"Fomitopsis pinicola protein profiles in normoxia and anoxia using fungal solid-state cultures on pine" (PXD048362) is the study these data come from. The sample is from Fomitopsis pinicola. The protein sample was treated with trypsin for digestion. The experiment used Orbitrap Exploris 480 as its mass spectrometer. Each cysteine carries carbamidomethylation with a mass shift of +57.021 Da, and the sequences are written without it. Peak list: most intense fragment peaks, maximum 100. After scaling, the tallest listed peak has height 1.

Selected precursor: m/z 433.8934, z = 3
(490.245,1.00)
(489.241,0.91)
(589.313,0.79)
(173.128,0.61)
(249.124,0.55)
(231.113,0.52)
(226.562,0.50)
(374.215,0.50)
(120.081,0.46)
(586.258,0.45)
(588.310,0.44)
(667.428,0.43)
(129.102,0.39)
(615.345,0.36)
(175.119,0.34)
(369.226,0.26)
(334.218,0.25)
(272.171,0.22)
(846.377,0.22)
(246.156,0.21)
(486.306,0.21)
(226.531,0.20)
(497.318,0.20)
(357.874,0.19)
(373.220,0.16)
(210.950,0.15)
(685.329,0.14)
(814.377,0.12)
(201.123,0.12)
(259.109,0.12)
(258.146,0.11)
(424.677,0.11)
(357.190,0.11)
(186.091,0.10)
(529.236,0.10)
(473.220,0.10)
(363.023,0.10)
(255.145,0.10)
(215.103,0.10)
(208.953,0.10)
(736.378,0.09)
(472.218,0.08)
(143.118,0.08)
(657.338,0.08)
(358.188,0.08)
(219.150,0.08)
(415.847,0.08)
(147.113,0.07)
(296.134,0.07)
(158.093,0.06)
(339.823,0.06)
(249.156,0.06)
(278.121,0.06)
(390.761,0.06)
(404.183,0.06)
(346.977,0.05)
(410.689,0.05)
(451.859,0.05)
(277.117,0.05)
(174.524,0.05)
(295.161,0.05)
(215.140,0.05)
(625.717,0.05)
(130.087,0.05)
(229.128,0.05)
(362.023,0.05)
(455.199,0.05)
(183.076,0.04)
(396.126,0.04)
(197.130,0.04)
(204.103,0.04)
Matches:
  ARGEDGVEITPR 99%
Modifications: none
Calculated mass: 1298.6579 Da
Mass error: +0.4 ppm
Intensity explained: 15%
Bond coverage: 7 of 11
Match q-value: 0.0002
Observed mass: 1298.658 Da
Order not fixed by the main ion series: A1-D5
Interpreted peaks: y1-NH3 158.093; y1 175.119; y2-NH3 255.145; y2 272.171; y3 373.220; y4 486.306; b5 529.236; b6 586.258; y5 615.345; b7 685.329
Likely interfering peptide: SIGIKPPR, charge 2, m/z 434.27; its peaks: b2 201.123; b3 258.146; y3 369.226; y4 497.318; y6 667.428